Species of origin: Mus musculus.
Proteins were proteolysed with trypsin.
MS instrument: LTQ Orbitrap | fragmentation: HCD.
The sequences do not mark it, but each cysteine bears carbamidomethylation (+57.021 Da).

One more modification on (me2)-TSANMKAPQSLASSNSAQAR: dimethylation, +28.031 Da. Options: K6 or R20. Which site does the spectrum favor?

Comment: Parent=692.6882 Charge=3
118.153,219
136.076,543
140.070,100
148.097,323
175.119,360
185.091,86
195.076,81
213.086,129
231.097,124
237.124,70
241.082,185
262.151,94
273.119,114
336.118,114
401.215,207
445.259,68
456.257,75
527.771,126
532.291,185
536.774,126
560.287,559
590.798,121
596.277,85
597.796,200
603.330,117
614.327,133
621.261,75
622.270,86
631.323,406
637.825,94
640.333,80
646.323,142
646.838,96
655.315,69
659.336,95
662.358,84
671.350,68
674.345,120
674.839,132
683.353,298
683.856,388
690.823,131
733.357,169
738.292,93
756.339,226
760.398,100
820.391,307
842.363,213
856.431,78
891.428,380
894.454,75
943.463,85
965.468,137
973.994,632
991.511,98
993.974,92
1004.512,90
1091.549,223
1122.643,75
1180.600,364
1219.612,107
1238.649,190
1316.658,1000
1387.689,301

So it is K6: (me2)-TSANMK(me2)APQSLASSNSAQAR. The ions y1 at 175.119, y9 at 891.428 and y13 at 1316.658 fit K6 and not R20.

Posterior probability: 0.90
Marked peaks: [(175.119, "y1"), (273.119, "int(SAN)"), (445.259, "y4"), (527.771, "b10-H2O^2"), (532.291, "y5"), (536.774, "b10^2"), (646.323, "y6"), (671.350, "b6-H2O"), (733.357, "y7"), (760.398, "b7"), (820.391, "y8"), (891.428, "y9"), (965.468, "y19-NH3^2"), (973.994, "y19^2"), (1004.512, "y10"), (1091.549, "y11"), (1219.612, "y12"), (1238.649, "b12-H2O"), (1316.658, "y13"), (1387.689, "y14")]